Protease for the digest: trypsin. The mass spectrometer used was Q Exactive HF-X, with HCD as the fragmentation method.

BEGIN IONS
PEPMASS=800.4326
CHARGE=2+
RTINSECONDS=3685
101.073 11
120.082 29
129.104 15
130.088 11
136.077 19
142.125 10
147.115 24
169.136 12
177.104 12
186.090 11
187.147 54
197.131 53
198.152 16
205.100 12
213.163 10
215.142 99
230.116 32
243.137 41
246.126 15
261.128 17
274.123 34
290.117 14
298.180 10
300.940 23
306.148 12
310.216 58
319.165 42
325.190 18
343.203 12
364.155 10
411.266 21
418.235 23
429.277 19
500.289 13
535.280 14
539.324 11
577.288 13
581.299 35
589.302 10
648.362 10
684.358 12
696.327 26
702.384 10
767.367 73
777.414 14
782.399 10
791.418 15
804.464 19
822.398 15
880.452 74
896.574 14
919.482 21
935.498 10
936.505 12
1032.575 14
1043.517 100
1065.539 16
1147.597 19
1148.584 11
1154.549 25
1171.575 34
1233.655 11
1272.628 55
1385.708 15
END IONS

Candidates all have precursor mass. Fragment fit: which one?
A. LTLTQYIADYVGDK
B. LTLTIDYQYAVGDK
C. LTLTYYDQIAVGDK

Option A. Matched b and y ions stand at 13 for A, 8 for B and 8 for C.

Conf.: strong
Peak annotations:
147.115  y1
319.165  y3
418.235  y4
581.299  y5
696.327  y6
767.367  y7
880.452  y8
1043.517  y9
1171.575  y10
1272.628  y11
1385.708  y12
215.142  b2
429.277  b4
129.104  y1-H2O
130.088  y1-NH3
1154.549  y10-NH3
577.288  y10-H2O(2+)
684.358  y12-H2O(2+)
197.131  b2-H2O
310.216  b3-H2O
411.266  b4-H2O
539.324  b5-H2O
702.384  b6-H2O
187.147  a2
791.418  prec-H2O(2+)
230.116  int(TQ)
325.190  int(LTQ-H2O)
343.203  int(LTQ)
101.073  immonium Q
136.077  immonium Y